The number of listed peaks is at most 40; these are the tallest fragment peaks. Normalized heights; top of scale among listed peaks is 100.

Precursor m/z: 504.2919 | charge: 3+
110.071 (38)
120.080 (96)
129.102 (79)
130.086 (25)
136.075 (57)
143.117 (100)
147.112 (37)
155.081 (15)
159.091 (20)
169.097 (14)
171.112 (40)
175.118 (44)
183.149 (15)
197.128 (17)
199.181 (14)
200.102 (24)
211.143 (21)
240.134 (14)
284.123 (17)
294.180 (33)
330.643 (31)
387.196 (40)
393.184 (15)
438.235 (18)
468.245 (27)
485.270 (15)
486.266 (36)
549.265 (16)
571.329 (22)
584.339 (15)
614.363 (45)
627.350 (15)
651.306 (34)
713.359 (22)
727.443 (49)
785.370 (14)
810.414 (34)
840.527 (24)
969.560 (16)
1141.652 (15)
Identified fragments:
175.12  y_1 +R
387.20  y_3 +PD
486.27  y_4 +V
614.36  y_5 +K
727.44  y_6 +I
840.53  y_7 +I
969.56  y_8 +E
1141.65  y_10 +AT
571.33  y_10++
171.11  b_2 +GL
143.12  a_2
Proposed peptide: GLAQATEIIKVPDR
ID confidence: 0.99
Alternatives: -
Mods: none; Chemical formula: C66H115N19O21; Error: +1.6 ppm; Explained intensity: 35%; Cleavages seen: 9 of 13; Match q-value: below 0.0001; Source protein: Probable D-lactate dehydrogenase, mitochondrial (MEDL_40170, A0A8S3T945); Location: 26-39; Taxon: Mytilus edulis; Measured neutral mass: 1509.854 Da; Order not shown by the fragments: G1-L2, A3-Q4, A5-T6, P12-D13

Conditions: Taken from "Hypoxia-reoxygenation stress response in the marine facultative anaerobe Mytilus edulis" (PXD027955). Sample from Mytilus edulis. The sample was digested using trypsin. MS/MS acquired on Q Exactive.